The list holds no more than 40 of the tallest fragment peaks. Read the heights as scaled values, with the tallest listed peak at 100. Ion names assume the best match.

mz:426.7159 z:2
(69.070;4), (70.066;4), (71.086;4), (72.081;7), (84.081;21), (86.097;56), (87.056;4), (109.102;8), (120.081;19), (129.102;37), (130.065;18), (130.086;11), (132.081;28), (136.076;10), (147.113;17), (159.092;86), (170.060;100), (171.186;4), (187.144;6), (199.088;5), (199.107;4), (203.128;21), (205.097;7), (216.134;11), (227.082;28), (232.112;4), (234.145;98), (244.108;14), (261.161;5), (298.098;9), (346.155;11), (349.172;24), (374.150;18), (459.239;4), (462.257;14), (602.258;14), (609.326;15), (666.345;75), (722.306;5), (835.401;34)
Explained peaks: 84.081 = imm. K-NH3, 86.097 = imm. L/I, 120.081 = imm. F, 129.102 = y1-H2O, 130.086 = y1-NH3, 147.113 = y1, 159.092 = imm. W, 205.097 = GF internal, 216.134 = y2-H2O, 234.145 = y2, 244.108 = b2, 261.161 = FI internal, 349.172 = y3, 462.257 = y4, 609.326 = y5, 666.345 = y6
Plausible peptides:
1) WGFIDSK (confidence 99%)
Elemental formula: C41H57N9O11; Precursor mass error: -0.6 ppm; Share of listed intensity explained: 59%; Bond coverage: 6 of 6; Neutral mass: 851.417 Da; Order not fixed by the main ion series: none

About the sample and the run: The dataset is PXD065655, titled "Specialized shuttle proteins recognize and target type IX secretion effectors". Sample organism: Flavobacterium johnsoniae. Protease for the digest: trypsin. The peptides were measured on Q Exactive Plus. Charge deconvolution was applied to those fragments whose charge was readable.